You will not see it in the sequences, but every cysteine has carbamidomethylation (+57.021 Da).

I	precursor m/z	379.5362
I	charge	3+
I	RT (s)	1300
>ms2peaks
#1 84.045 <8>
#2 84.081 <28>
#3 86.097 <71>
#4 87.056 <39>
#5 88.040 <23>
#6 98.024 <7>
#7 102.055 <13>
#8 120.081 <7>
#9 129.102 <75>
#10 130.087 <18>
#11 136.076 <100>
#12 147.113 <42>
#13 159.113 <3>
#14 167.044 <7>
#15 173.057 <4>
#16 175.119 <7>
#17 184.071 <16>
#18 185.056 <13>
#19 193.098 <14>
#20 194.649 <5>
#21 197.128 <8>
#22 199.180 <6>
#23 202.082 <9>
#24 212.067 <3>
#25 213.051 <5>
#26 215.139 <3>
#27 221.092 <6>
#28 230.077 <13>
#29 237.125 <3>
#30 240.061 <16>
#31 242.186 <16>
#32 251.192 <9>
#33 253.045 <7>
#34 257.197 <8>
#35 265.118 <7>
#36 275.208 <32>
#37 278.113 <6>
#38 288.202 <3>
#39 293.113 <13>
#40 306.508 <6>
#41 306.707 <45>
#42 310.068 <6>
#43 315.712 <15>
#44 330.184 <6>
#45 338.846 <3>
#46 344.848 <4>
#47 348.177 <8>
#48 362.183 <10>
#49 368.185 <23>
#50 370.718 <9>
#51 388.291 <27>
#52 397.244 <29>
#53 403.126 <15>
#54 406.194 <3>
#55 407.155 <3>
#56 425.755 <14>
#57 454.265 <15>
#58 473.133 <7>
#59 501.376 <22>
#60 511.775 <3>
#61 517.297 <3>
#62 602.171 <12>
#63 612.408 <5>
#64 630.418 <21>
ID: NDGGYEIIKK
P(correct): 0.99
Modifications: none; Elemental formula: C50H81N13O17; Theoretical neutral mass: 1135.5873 Da; Explained intensity: 78%; Neutral mass: 1135.587 Da
Peak annotations:
* 84.045 = Imm-E-H2O
* 84.081 = Imm-K-NH3
* 86.097 = Imm-L/I
* 87.056 = a(1)
* 88.040 = Imm-D
* 102.055 = Imm-E
* 129.102 = y(1)-H2O
* 130.087 = y(1)-NH3
* 136.076 = Imm-Y
* 147.113 = y(1)
* 173.057 = int DG
* 193.098 = int GY-CO
* 194.649 = y(3)^2
* 202.082 = a(2)
* 212.067 = b(2)-H2O
* 213.051 = b(2)-NH3
* 221.092 = int GY
* 230.077 = b(2)
* 242.186 = int IK
* 251.192 = y(4)^2
* 257.197 = y(2)-H2O
* 265.118 = int YE-CO
* 275.208 = y(2)
* 278.113 = int GGY
* 293.113 = int YE
* 306.707 = y(5)-H2O^2
* 315.712 = y(5)^2
* 388.291 = y(3)
* 397.244 = y(6)^2
* 406.194 = int YEI
* 407.155 = int GGYE
* 425.755 = y(7)^2
* 454.265 = y(8)^2
* 501.376 = y(4)
* 511.775 = y(9)^2
* 612.408 = y(5)-H2O
* 630.418 = y(5)

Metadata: The proteins were cleaved with trypsin. For these measurements the instrument was Q Exactive HF.